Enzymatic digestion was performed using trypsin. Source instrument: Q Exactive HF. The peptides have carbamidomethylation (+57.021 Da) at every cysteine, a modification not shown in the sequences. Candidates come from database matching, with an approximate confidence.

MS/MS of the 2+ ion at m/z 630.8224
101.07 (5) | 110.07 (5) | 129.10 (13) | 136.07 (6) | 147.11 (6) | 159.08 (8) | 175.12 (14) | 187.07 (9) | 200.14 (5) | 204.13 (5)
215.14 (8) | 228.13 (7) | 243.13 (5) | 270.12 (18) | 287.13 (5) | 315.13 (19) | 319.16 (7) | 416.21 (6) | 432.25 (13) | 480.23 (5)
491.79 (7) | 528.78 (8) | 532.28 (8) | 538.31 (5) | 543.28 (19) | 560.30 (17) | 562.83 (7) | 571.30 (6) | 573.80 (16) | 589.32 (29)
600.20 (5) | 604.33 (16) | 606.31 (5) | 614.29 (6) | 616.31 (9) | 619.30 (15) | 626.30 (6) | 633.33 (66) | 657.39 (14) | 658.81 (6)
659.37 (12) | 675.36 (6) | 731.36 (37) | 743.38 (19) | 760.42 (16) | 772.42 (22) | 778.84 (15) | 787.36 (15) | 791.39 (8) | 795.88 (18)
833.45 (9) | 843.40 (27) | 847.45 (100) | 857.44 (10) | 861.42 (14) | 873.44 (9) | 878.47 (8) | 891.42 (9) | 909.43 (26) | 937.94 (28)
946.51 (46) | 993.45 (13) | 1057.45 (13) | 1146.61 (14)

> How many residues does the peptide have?
12 residues.

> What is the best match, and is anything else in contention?
1. GEQVSTVQLDGK, confident

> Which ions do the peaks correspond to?
imm(Q) (101.07) | y1-H2O (129.10) | y1 (147.11) | a2 (159.08) | b2 (187.07) | y2 (204.13) | a3 (287.13) | b3 (315.13) | y3 (319.16) | internal QVST (416.21) | y4 (432.25) | y10-H2O++ (528.78) | y5-NH3 (543.28) | y5 (560.30) | y6 (659.37) | y7 (760.42) | y8 (847.45) | y9 (946.51)

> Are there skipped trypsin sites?
Zero missed sites.

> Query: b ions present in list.
b2 and b3.

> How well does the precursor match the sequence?
Theoretical m/z = 630.8251, thus error = -4.4 ppm.